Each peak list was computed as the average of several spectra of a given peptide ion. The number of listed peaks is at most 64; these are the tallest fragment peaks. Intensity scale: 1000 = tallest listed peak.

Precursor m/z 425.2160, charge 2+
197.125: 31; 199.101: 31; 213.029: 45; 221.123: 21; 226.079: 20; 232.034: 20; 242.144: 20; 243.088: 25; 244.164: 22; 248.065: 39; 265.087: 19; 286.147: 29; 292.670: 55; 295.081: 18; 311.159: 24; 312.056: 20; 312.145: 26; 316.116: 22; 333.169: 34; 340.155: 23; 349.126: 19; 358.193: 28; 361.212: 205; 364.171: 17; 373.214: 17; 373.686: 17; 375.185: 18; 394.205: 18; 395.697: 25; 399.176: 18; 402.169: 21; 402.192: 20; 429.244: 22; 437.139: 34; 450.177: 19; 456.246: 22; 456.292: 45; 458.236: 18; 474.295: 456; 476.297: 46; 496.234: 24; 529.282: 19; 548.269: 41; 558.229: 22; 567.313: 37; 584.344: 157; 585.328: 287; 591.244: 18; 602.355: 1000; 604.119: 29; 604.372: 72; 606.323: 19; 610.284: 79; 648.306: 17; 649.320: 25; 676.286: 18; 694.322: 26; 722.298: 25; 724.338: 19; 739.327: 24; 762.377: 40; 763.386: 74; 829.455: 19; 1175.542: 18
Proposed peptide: SC(+57.02)QLSVR (confidence 99%)
Modified residues: carbamidomethylation on C2
Molecular formula: C33H60N12O12S
Monoisotopic mass: 848.4174 Da
Intensity explained: 62%
Order taken from the database: S5-R7
Fragment ions: 361.212 -> y3 +SVR, 474.295 -> y4 +L, 602.355 -> y5 +Q, 762.377 -> y6 +C(+57.02), 248.065 -> b2 +SC(+57.02), 584.344 -> y5-18, 585.328 -> y5-17, 292.670 -> y5-18(2+), 558.229 -> b5-18, 242.144 -> int. QL, 402.169 -> int. C(+57.02)QL

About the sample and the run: Material from Zea mays was analysed. Dissociation method: CID.